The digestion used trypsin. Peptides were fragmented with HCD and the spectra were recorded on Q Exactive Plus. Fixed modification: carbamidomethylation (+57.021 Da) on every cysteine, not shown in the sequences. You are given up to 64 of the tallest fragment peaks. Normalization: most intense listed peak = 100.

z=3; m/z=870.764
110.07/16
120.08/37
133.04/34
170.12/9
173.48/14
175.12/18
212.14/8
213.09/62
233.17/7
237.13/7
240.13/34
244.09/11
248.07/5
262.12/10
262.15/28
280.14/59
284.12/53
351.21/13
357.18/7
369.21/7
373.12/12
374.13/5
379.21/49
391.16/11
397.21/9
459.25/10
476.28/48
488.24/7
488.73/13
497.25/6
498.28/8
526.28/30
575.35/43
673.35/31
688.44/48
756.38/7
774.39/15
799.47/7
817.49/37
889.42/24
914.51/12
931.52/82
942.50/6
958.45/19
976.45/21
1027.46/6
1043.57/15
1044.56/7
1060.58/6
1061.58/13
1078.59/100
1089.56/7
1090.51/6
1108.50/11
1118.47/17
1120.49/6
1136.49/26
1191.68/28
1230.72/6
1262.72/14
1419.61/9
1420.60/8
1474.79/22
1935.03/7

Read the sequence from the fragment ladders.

Precursor record: m/z 870.764 | charge 3+ | neutral mass 2609.270 Da.

y-ion ladder, read starting at the C-terminus, from H2O plus a proton (19.018):
y1 175.12: +156.10 = R
y2 262.15: +87.03 = S
y? 476.28: +214.13 = a gap that could be L/I + T
y? 575.35: +99.07 = V
y? 688.44: +113.09 = L/I
y? 817.49: +129.05 = E
y? 931.52: +114.03 = N
y? 1078.59: +147.07 = F
y? 1191.68: +113.09 = L/I
y? 1262.72: +71.04 = A
y? 1474.79: +212.07 = a gap that could be D + P
How far from the last y ion to MH+? 1135.49 = a stretch of undetermined residues

b ions in order from the N-terminus, measured from a proton (1.007):
b? 280.14: +279.13 = a stretch of undetermined residues
b? 379.21: +99.07 = V
b? 526.28: +147.07 = F
b? 673.35: +147.07 = F
b? 774.39: +101.04 = T
b? 889.42: +115.03 = D
b? 976.45: +87.03 = S
b? 1136.49: +160.04 = C(+57.02)
b? 1419.61: +283.12 = a gap that could be P + W

Putting the steps together: <gap 279.13>VFFTDSC<gap 212.07>ALFNELV<gap 214.13>SR. This is not a full sequence. Read L as L or I.

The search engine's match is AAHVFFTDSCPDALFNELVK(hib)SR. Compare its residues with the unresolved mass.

AAH accounts for the 279.13 gap (calc. 279.133).
PD accounts for the 212.07 gap (calc. 212.080).
K(hib) accounts for the 214.13 gap (calc. 214.132).
The whole peptide comes to 2609.258 Da, against 2609.270 measured.

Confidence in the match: very likely, 90%
Ions assigned: y8 1078.59, y7 931.52, int(PD) 213.09, b3 280.14, int(PDA) 284.12, b4 379.21, y5 688.44, y3 476.28, y4 575.35, y6 817.49, imm F 120.08, imm C(cam) 133.04, b6 673.35, b5 526.28, y2 262.15, y9 1191.68, b10 1136.49, b8 889.42, y12 1474.79, b9 976.45, b9-H2O 958.45, y1 175.12, b10-H2O 1118.47, imm H 110.07, b7 774.39, y10 1262.72, b9^2+ 488.73, a4 351.21, int(CPD) 373.12, a10 1108.50, int(FNE) 391.16, int(NE) 244.09, y3-NH3 459.25, int(FN) 262.12, int(PDAL) 397.21, b13 1419.61, a5 498.28, int(NEL) 357.18, y6-H2O 799.47, int(HV) 237.13, b7-H2O 756.38, y8-H2O 1060.58, int(SC) 248.07